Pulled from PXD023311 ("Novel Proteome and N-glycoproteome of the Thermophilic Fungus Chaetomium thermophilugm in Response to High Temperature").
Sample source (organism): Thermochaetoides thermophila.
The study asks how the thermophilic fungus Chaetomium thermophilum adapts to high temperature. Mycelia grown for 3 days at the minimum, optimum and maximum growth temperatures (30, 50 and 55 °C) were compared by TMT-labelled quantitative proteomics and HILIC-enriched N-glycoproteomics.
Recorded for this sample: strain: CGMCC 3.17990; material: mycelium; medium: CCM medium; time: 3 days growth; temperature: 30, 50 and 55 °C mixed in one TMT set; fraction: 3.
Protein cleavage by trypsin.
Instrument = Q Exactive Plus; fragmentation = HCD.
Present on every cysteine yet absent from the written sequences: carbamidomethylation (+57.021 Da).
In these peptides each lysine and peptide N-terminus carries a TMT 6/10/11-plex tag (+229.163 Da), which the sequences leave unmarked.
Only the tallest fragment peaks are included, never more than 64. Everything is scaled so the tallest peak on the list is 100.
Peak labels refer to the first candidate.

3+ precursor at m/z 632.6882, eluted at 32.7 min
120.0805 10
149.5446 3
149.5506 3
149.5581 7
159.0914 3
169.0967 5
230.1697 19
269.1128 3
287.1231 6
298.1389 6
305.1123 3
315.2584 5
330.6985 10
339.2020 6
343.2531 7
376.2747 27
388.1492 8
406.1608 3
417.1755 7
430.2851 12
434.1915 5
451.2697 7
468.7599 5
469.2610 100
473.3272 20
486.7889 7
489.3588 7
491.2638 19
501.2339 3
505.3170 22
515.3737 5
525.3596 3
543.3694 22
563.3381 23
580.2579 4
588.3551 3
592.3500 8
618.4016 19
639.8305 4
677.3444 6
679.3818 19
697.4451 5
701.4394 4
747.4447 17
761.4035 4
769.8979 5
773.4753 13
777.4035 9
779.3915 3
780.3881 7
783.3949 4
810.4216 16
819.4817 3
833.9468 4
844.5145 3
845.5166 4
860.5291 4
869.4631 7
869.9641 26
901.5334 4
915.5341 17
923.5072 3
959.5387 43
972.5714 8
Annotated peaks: y1 (376.2747), y2 (505.3170), y3 (618.4016), y4 (747.4447), y6 (915.5341), y10++ (677.3444), y12++ (777.4035), b1 (343.2531), b2 (430.2851), b3 (543.3694), b5 (697.4451), b6 (844.5145), b3-H2O (525.3596), a1 (315.2584), a3 (515.3737), internal PAE (298.1389), F immonium (120.0805), whole tag (230.1697)
Proposed sequence: ISLPGFDPAELEK + a sodium ion in place of a proton (+21.982 Da) (site open) 0.90
Species: Chaetomium thermophilum